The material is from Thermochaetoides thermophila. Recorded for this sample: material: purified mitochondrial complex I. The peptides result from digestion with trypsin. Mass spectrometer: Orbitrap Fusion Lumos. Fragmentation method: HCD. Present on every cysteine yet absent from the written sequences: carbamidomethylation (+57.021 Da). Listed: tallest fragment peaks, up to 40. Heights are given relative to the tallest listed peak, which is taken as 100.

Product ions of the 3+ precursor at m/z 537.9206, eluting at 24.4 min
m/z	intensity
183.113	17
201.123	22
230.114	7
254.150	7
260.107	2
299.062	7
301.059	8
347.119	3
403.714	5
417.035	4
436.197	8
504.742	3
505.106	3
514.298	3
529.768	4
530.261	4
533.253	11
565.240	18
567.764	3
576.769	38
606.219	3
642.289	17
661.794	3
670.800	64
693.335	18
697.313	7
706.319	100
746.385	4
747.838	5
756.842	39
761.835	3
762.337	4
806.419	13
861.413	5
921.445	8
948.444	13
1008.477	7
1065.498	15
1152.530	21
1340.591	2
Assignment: VTAGMSGSDIKETCR
Est. probability: 0.99
Modified residues: only the fixed ones | Elemental formula: C63H110N20O25S2 | Precursor error: +0.5 ppm | Share of listed intensity explained: 88% | Bonds covered: 12 of 14 | Protein match: Membrane-spanning ATPase-like protein (CTHT_0034230, G0S654) | Position in protein: 315-329 | Protein's organism: Chaetomium thermophilum
Fragment annotation:
- 706.32: y(13)(2+)
- 670.80: y(12)(2+)
- 756.84: y(14)(2+)
- 576.77: y(10)(2+)
- 201.12: b(2)
- 1152.53: y(10)
- 693.34: y(5)
- 565.24: y(4)
- 183.11: b(2)-H2O
- 642.29: y(11)(2+)
- 1065.50: y(9)
- 806.42: y(6)
- 533.25: y(9)(2+)
- 921.45: y(7)
- 436.20: y(3)
- 697.31: y(13)-H2O(2+)
- 230.11: int(TAG)
- 254.15: b(3)-H2O
- 1008.48: y(8)
- 403.71: y(6)(2+)
- 747.84: y(14)-H2O(2+)
- 347.12: int(SGSD)
- 567.76: y(10)-H2O(2+)
- 661.79: y(12)-H2O(2+)
- 504.74: y(8)(2+)
- 260.11: int(AGM)
- 1340.59: y(12)